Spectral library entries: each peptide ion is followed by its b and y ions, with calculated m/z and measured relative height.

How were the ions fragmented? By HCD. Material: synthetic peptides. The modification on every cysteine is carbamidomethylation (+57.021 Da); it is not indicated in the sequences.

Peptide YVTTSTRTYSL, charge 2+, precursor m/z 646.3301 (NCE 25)
132.102 30 y1
219.134 130 y2
263.139 400 b2
364.187 80 b3
382.197 10 y3
455.735 20 b8(2+)
515.264 80 y9(2+)
552.266 10 b5
580.783 30 b10(2+)
639.346 20 y5
740.394 80 y6
809.415 30 b7
827.426 210 y7
910.463 40 b8
928.473 230 y8
1029.521 999 y9
1073.526 130 b9
1128.589 40 y10
1160.558 30 b10

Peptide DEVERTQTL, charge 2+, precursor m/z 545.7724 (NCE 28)
132.102 170 y1
233.150 380 y2
245.077 999 b2
344.145 110 b3
423.738 70 y7(2+)
429.701 50 b7(2+)
480.225 100 b8(2+)
488.259 20 y8(2+)
618.357 170 y5
629.289 110 b5
747.400 779 y6
846.468 859 y7
858.395 549 b7
959.443 210 b8

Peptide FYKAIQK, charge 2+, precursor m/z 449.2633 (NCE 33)
147.113 599 y1
275.171 300 y2
294.197 60 y5(2+)
311.139 100 b2
375.729 200 y6(2+)
388.255 170 y3
439.234 50 b3
459.293 589 y4
510.271 260 b4
587.388 999 y5
623.355 130 b5
750.451 420 y6

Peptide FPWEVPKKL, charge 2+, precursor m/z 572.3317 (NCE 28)
132.102 80 y1
245.128 170 b2
260.197 230 y2
388.292 20 y3
431.208 50 b3
450.271 140 y7(2+)
485.345 330 y4
498.797 999 y8(2+)
506.784 240 b8(2+)
560.250 130 b4
584.413 140 y5
659.319 160 b5
713.456 160 y6
884.466 70 b7
899.535 400 y7
996.588 70 y8
1012.561 20 b8